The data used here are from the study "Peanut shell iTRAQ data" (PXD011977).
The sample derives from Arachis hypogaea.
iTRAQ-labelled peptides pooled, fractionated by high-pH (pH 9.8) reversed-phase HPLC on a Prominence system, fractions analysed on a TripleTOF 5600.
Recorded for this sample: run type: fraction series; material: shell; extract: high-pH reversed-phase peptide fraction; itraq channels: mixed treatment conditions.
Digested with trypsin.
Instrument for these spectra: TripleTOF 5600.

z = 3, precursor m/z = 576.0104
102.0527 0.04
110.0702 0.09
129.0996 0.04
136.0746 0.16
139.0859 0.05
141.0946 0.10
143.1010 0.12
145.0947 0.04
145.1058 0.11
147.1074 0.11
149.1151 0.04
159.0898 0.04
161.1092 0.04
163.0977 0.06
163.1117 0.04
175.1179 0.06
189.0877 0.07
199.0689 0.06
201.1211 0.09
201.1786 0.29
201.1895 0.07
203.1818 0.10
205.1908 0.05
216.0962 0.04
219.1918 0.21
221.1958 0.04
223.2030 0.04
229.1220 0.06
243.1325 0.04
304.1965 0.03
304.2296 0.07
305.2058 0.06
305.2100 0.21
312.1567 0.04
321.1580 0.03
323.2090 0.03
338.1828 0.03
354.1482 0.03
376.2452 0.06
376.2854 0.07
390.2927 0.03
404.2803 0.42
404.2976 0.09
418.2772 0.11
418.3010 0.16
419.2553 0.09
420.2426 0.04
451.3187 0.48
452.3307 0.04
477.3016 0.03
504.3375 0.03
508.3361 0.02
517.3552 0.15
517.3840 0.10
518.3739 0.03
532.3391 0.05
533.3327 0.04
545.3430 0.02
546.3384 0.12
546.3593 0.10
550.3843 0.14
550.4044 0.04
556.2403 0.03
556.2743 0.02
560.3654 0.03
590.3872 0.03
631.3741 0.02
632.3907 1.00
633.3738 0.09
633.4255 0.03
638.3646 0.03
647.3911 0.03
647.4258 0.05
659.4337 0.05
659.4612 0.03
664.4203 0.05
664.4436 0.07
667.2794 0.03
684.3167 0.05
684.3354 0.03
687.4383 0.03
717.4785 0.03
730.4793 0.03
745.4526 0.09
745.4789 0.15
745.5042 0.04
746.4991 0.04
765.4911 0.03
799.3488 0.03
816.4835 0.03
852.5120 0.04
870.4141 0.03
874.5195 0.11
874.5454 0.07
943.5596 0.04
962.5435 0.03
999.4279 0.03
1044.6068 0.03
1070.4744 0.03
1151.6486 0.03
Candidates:
#1 [+304.2054]-VLDLESTNVK[+304.2054] 99%
Modifications: an iTRAQ 8-plex tag on the N-terminus and an iTRAQ 8-plex tag on K10 | Formula: C62[13C]14H132N18[15N]2O24 | Bonds covered: 9 of 9 | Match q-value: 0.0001 | Precursor neutral mass: 1725.009 Da | Order not fixed by the main ion series: none
Assigned peaks: 305.2100 = cleaved tag; 376.2854 = a1; 404.2803 = b1; 451.3187 = y1; 517.3552 = b2; 550.3843 = y2; 632.3907 = b3; 647.3911 = y3-17; 664.4203 = y3; 717.4785 = a4; 745.4789 = b4; 765.4911 = y4; 852.5120 = y5; 874.5195 = b5; 1044.6068 = b7-18